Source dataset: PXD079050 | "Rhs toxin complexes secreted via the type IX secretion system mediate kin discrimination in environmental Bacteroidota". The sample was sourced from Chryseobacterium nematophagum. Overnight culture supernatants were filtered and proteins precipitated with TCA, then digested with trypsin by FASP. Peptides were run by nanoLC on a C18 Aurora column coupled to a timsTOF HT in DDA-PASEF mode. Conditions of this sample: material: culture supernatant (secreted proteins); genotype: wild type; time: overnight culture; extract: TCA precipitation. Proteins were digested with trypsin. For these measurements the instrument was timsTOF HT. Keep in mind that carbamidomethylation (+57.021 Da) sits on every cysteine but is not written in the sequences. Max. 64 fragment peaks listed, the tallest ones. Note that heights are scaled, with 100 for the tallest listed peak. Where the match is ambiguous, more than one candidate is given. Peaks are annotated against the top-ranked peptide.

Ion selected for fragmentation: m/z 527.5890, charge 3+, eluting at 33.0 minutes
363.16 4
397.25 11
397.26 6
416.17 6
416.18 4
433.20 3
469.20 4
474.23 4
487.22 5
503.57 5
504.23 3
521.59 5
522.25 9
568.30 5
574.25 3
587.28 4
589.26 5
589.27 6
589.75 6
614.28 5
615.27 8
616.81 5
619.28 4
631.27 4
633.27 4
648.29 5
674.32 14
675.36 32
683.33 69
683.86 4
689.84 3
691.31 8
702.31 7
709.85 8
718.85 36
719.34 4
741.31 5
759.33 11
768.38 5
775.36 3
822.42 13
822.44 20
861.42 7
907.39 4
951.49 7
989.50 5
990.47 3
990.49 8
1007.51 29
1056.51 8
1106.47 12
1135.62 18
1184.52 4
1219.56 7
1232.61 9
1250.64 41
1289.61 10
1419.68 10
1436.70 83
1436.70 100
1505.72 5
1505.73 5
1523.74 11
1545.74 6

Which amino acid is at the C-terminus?
It is lysine (K).

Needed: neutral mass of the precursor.
1579.745 Da, calculated as (m/z − 1.00728) × 3.

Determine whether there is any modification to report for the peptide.
Negative.

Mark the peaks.
y3 +HLK 397.25; y5 +FM 675.36; y6 +F 822.44; y8 +GQ 1007.51; y9 +K 1135.62; y9(2+) 568.30; y10 +D 1250.64; y11(2+) +D 683.33; y12 +A 1436.70; y12(2+) 718.85; y13 +S 1523.74; b6 574.25; b7 +G 631.27; b8 +Q 759.33; b11 +FFM 1184.52; y8-NH3 990.49; y10-H2O 1232.61; y10-H2O(2+) 616.81; y11-H2O(2+) 674.32; y12-NH3 1419.68; y12-H2O(2+) 709.85; y13-H2O 1505.72; b8-H2O 741.31; precursor-H2O(3+) 521.59; int. FMH 416.17

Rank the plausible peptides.
GSADDKGQFFMHLK (firm, 99%)

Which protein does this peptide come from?
Dipeptidase (D1632_11860, A0A3M7L6U5), residues 122 to 135 (other genes whose proteins hold it: 1).

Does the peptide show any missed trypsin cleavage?
It contains 1, located after K6.